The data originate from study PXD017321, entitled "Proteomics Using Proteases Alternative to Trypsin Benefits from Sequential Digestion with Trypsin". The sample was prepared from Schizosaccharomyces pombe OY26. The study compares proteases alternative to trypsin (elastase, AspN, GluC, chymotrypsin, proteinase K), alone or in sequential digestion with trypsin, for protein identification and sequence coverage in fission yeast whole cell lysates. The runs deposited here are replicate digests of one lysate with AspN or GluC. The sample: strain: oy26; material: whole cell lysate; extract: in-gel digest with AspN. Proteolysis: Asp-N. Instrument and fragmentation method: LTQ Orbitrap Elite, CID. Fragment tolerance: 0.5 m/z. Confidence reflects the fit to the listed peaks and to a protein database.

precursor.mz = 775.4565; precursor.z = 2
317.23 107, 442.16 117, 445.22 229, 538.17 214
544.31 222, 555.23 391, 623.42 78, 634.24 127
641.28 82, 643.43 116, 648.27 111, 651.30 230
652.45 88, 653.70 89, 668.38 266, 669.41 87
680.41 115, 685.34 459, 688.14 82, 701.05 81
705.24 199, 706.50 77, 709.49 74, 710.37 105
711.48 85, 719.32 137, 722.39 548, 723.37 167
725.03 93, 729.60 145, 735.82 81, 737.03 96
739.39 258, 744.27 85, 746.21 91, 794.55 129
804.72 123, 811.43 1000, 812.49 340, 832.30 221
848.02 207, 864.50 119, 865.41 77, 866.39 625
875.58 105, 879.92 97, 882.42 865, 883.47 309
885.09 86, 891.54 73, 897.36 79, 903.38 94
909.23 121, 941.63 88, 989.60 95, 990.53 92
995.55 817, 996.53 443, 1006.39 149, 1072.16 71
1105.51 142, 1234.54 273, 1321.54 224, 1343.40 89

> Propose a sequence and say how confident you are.
NVNNIIAPAVVKANL
Probability correct: 99%

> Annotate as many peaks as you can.
- y3, 317.23
- y4, 445.22
- y5, 544.31
- y6, 643.43
- y8, 811.43
- y9, 882.42
- y10, 995.55
- b4, 442.16
- b5, 555.23
- b6, 668.38
- b7, 739.39
- b10, 1006.39
- b11, 1105.51
- y9-H2O, 864.50
- b5-NH3, 538.17
- b6-NH3, 651.30
- b6-NH3 M+1, 652.45
- b6 M+1, 669.41
- y8 M+1, 812.49
- y9 M+1, 883.47
- y10 M+1, 996.53

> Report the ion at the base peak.
That's y8 at m/z 811.43, in other words the last 8 residues (PAVVKANL), charge 1+.